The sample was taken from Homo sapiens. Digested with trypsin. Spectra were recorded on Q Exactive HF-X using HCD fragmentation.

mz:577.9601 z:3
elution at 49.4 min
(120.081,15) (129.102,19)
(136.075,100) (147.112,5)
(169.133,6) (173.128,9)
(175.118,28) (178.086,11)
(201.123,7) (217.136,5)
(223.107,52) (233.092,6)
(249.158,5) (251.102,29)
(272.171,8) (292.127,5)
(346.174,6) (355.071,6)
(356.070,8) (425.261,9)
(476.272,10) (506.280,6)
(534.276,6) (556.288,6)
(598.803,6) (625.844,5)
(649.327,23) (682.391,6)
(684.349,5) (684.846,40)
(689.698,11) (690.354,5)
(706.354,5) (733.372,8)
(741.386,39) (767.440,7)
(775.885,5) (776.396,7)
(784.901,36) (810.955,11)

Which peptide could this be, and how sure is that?
YSLATEEIERDLHR
Conf.: 0.99

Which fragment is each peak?
136.075 Y immonium, 173.128 SL-CO internal, 175.118 y1, 201.123 SL internal, 223.107 a2, 233.092 b2-H2O, 251.102 b2, 346.174 b3-H2O, 425.261 y3, 534.276 y8^2+, 598.803 y9^2+, 649.327 y10^2+, 684.846 y11^2+, 741.386 y12^2+, 776.396 y13-NH3^2+, 784.901 y13^2+

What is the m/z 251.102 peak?
m/z: 251.102 | Ion: b2 | Description: the first 2 residues (YS), charge 1+

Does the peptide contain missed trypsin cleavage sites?
1; cleavage was missed after R10.